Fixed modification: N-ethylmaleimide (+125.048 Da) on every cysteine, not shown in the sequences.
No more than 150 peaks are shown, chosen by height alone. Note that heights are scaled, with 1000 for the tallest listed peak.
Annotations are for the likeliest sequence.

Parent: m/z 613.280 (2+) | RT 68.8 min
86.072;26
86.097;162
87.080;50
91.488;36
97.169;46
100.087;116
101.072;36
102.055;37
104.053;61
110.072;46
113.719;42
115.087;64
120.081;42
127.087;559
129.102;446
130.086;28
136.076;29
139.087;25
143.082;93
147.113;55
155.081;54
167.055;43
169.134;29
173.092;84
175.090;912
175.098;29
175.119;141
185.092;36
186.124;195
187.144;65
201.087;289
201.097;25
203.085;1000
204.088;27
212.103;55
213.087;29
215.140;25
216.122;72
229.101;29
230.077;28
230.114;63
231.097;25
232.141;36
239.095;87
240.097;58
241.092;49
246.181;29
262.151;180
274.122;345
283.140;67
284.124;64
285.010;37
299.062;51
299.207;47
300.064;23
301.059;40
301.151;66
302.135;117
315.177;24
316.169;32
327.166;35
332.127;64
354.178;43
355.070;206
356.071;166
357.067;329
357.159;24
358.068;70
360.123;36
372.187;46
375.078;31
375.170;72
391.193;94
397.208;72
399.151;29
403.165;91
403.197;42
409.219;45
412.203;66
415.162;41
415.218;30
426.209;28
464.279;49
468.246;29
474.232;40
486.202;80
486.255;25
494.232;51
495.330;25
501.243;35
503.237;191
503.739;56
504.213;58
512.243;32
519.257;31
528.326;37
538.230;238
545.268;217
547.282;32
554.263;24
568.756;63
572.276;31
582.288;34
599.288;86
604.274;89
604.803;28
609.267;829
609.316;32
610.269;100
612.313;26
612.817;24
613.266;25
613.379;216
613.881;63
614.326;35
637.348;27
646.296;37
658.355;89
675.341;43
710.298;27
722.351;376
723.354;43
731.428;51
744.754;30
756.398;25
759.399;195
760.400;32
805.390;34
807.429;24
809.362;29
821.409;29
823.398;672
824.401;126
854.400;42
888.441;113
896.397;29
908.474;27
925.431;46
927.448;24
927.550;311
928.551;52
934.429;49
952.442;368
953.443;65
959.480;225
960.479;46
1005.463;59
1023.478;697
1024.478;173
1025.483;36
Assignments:
175.119 → y1
262.151 → y2
391.193 → y3
538.230 → y4
609.267 → y5
722.351 → y6
823.398 → y7
412.203 → y7²⁺
952.442 → y8
1023.478 → y9
512.243 → y9²⁺
203.085 → b2
274.122 → b3
403.165 → b4
504.213 → b5
474.232 → y4-CH4SO
545.268 → y5-CH4SO
658.355 → y6-CH4SO
759.399 → y7-CH4SO
805.390 → y7-H2O
403.197 → y7-H2O²⁺
888.441 → y8-CH4SO
934.429 → y8-H2O
959.480 → y9-CH4SO
1005.463 → y9-H2O
503.237 → y9-H2O²⁺
568.756 → y10-H2O²⁺
486.202 → b5-H2O
599.288 → b6-H2O
175.090 → a2
375.170 → a4
604.274 → parent-H2O²⁺
173.092 → internal-AE-CO
187.144 → internal-TI-CO
201.087 → internal-AE
213.087 → internal-ET-H2O
215.140 → internal-TI
231.097 → internal-ET
284.124 → internal-AET-H2O
302.135 → internal-AET
332.127 → internal-MAE
415.218 → internal-AETI
86.097 → immonium L/I
102.055 → immonium E
104.053 → immonium M
204.088 → b2+i
503.739 → y9-H2O²⁺+i
610.269 → y5+i
723.354 → y6+i
760.400 → y7-CH4SO+i
824.401 → y7+i
953.443 → y8+i
960.479 → y9-CH4SO+i
1024.478 → y9+i
1025.483 → y9+2i
Best match: AMAETIAM[Oxidation]ESR
Match probability: 0.99
Could also be: none
Modified residues: oxidation on M8
Elemental formula: C48H84N14O19S2
Monoisotopic mass: 1224.5479 Da
Intensity explained: 61%
Cleavages seen: 9 of 10
Protein match: 3-dehydrosphinganine reductase (Kdsr, Q9VBU5)
Protein's organism: Drosophila melanogaster
Order taken from the database: A1-M2
Likely interfering peptide: LGKPVSTPTVVK/2 at m/z 613.38, with y1 147.113, y2 246.181, b3 299.207, b5 495.330, y7 731.428, y9 927.550

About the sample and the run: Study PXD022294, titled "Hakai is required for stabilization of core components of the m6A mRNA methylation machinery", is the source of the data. The material is from Drosophila melanogaster. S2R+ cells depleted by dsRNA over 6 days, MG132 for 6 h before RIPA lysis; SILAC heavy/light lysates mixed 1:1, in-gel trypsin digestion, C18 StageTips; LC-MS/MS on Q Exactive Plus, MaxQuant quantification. Sample conditions: strain: S2R+; material: cells; genotype: control knockdown (lacZ dsRNA). Enzyme used for proteolysis: trypsin. The instrument was Q Exactive Plus, and the fragmentation method was HCD.